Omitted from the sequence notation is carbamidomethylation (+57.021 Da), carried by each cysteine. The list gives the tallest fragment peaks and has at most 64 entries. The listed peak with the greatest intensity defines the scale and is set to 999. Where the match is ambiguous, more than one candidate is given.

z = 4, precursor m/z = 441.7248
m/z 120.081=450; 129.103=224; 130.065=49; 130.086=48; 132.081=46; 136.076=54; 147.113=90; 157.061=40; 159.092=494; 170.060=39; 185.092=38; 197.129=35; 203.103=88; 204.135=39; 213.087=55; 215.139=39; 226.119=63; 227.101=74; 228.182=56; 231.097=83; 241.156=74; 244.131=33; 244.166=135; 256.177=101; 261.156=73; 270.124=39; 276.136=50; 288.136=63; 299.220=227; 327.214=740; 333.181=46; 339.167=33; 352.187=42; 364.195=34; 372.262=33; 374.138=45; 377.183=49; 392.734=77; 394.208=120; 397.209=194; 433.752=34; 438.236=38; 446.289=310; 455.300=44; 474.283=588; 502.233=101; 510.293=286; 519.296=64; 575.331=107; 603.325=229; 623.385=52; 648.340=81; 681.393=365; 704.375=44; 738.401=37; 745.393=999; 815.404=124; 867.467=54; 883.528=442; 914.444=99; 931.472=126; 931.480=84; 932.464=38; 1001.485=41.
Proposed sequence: RVAFETEWPEM[+15.9949]KPK - very strong, 99%
Elemental formula: C80H122N20O23S | Calculated monoisotopic mass: 1762.8712 Da | Error: -0.6 ppm | Cleavages seen: 12 of 13 | From protein: glutathione transferase (LOC113497263, A0A7E5VWQ0) | Species: Trichoplusia ni | Order not fixed by the main ion series: R1-V2
Assignments: 745.393 -> y6, 327.214 -> b3, 474.283 -> b4, 159.092 -> W immonium, 120.081 -> b2-NH3²⁺, 681.393 -> y6-CH4SO, 446.289 -> a4, 603.325 -> b5, 299.220 -> a3, 129.103 -> y1-H2O, 244.166 -> y2, 931.472 -> y7, 815.404 -> b7-H2O, 575.331 -> a5, 502.233 -> internal PEM[+15.9949]K, 256.177 -> b2, 914.444 -> y7-NH3, 147.113 -> y1, 203.103 -> internal ET-CO, 231.097 -> internal ET, 648.340 -> y5, 227.101 -> internal PE, 519.296 -> y4, 228.182 -> a2, 213.087 -> internal ET-H2O, 276.136 -> internal M[+15.9949]K, 130.086 -> y1-NH3, 374.138 -> internal PEM[+15.9949], 704.375 -> b6, 455.300 -> y4-CH4SO, 1001.485 -> b8-H2O, 364.195 -> y6-H2O²⁺, 372.262 -> y3

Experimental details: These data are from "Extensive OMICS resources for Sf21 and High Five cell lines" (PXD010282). The study's record names Spodoptera frugiperda and Trichoplusia ni. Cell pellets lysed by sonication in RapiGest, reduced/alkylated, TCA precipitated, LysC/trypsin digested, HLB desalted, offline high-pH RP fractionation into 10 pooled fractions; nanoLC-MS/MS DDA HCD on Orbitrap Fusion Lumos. Sample details: strain: High Five; material: cells; extract: tryptic peptides, high pH reversed-phase prefractionated; method: MaxQuant Andromeda peak list, HCD FTMS. Peptides were generated by digestion with trypsin. Peaks come from MaxQuant's processed lists, in which most multiply charged fragments are given as 1+.